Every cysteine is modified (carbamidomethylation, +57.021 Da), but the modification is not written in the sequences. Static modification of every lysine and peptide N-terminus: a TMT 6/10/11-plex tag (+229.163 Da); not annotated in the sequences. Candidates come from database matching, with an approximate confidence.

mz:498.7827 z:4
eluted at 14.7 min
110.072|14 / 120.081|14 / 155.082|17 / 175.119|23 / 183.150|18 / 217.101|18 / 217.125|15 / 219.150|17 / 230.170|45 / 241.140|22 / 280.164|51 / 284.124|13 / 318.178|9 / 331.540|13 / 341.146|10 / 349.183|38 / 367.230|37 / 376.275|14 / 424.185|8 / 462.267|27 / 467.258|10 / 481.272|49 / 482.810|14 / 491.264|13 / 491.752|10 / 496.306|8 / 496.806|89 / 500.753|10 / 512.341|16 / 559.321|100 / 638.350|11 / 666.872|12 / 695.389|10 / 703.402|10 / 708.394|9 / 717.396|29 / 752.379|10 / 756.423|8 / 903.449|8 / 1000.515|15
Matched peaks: 110.072 is imm. H, 155.082 is internal PG, 175.119 is y(1), 230.170 is whole tag, 241.140 is b(2)^2, 280.164 is y(5)^2, 284.124 is internal PGE, 318.178 is b(4)^2, 331.540 is b(5)^3, 341.146 is internal PGEG, 349.183 is y(3), 367.230 is b(1), 462.267 is y(4), 481.272 is b(2), 491.752 is y(10)-H2O^2, 496.806 is b(5)^2, 500.753 is y(10)^2, 512.341 is internal PGK, 559.321 is y(5), 666.872 is b(9)^2, 708.394 is b(10)-H2O^2, 717.396 is y(7), 756.423 is y(13)^2, 903.449 is y(9), 1000.515 is y(10)
Possible peptides:
  HNPGKPGEGTPISSR	almost certain, 99%
Chemical formula: C80[13C]8H144N24[15N]2O26
Monoisotopic mass: 1991.0954 Da
Precursor error: +3.1 ppm
Intensity explained: 78%
Backbone bonds with an ion: 11 of 14
Neutral mass: 1991.102 Da

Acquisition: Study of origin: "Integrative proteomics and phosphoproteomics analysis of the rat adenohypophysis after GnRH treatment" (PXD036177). Sampled organism(s): Rattus norvegicus. Sample conditions: material: adenohypophysis; multiplexed conditions: negative control and GnRH (gonadorelin) treated. The sample was digested using trypsin. Data were collected with HCD fragmentation on Q Exactive HF.